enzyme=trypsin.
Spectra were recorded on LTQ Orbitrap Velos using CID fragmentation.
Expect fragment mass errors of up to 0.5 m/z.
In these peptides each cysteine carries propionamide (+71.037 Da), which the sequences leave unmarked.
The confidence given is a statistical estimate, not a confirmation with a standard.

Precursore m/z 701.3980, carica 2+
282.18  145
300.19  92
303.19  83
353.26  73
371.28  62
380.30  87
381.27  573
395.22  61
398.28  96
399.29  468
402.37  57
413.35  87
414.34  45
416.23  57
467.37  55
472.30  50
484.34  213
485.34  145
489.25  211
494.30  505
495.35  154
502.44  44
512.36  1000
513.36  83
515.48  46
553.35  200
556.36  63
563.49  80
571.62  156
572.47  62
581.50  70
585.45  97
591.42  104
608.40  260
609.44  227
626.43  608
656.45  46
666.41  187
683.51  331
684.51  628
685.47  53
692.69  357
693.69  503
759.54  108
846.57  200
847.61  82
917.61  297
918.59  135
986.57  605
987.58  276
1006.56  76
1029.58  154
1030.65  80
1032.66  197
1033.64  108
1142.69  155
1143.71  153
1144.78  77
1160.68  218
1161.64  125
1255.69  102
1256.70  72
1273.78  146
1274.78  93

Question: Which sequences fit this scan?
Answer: KIQDASGTVEILK
Posterior probability: 99%

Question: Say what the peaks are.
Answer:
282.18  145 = ?
300.19  92 = ?
303.19  83 = ?
353.26  73 = b3-NH3
371.28  62 = y7-H2O 2+
380.30  87 = y7 2+
381.27  573 = ?
395.22  61 = ?
398.28  96 = ?
399.29  468 = ?
402.37  57 = ?
413.35  87 = ?
414.34  45 = ?
416.23  57 = ?
467.37  55 = b4-H2O
472.30  50 = ?
484.34  213 = y4-H2O
485.34  145 = ?
489.25  211 = ?
494.30  505 = ?
495.35  154 = ?
502.44  44 = y4
512.36  1000 = ?
513.36  83 = ?
515.48  46 = b10 2+
553.35  200 = ?
556.36  63 = b5
563.49  80 = ?
571.62  156 = ?
572.47  62 = ?
581.50  70 = ?
585.45  97 = ?
591.42  104 = ?
608.40  260 = ?
609.44  227 = ?
626.43  608 = ?
656.45  46 = ?
666.41  187 = ?
683.51  331 = ?
684.51  628 = ?
685.47  53 = ?
692.69  357 = precursor-H2O 2+
693.69  503 = ?
759.54  108 = y7
846.57  200 = y8
847.61  82 = y8 isotope
917.61  297 = y9
918.59  135 = y9 isotope
986.57  605 = ?
987.58  276 = ?
1006.56  76 = ?
1029.58  154 = b10
1030.65  80 = b10 isotope
1032.66  197 = y10
1033.64  108 = y10 isotope
1142.69  155 = b11
1143.71  153 = ?
1144.78  77 = ?
1160.68  218 = y11
1161.64  125 = y11 isotope
1255.69  102 = b12
1256.70  72 = ?
1273.78  146 = y12
1274.78  93 = y12 isotope

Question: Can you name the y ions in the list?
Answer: y4, y7, y8, y9, y10, y11 and y12.